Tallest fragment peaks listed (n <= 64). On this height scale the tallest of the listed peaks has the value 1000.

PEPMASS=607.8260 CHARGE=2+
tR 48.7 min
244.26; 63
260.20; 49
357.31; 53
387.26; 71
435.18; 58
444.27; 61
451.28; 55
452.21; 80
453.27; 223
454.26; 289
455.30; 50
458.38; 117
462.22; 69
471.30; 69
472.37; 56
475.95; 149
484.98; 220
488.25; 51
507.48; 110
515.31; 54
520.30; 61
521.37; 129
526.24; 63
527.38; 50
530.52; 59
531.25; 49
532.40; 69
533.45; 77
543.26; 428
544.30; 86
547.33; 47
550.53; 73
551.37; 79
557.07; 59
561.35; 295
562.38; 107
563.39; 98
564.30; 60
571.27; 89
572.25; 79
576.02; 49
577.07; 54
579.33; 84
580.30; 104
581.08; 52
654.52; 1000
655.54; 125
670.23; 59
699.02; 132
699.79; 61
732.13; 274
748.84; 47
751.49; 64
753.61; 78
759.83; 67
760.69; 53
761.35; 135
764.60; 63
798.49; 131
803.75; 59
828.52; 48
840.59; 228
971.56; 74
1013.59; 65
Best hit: DMQSVPVTLPK
P(correct): 99%
Next best: none in contention
Elemental formula: C53H91N13O17S | Theoretical neutral mass: 1213.6377 Da | Precursor mass error: -0.2 ppm | Bond coverage: 6 of 10 | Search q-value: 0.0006 | From protein: 40S ribosomal protein S4 (rpS4-3, O62594) | Measured neutral mass: 1213.637 Da
Peak labels: [(244.26, "y2"), (444.27, "b4-18"), (458.38, "y4"), (462.22, "b4"), (475.95, "y9-18(2+)"), (484.98, "y9(2+)"), (543.26, "b5-18"), (561.35, "b5"), (562.38, "b5 13C"), (654.52, "y6"), (655.54, "y6 13C"), (753.61, "y7"), (840.59, "y8"), (971.56, "b9")]

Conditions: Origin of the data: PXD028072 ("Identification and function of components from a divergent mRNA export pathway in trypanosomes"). Organism: Trypanosoma cruzi Dm28c. Recorded for this sample: strain: Dm28c; treatment: pull-down bait TceIF4AIII. Digestion enzyme: trypsin. Data were collected on LTQ Orbitrap XL ETD. Fragment m/z values are accurate only to about 0.5.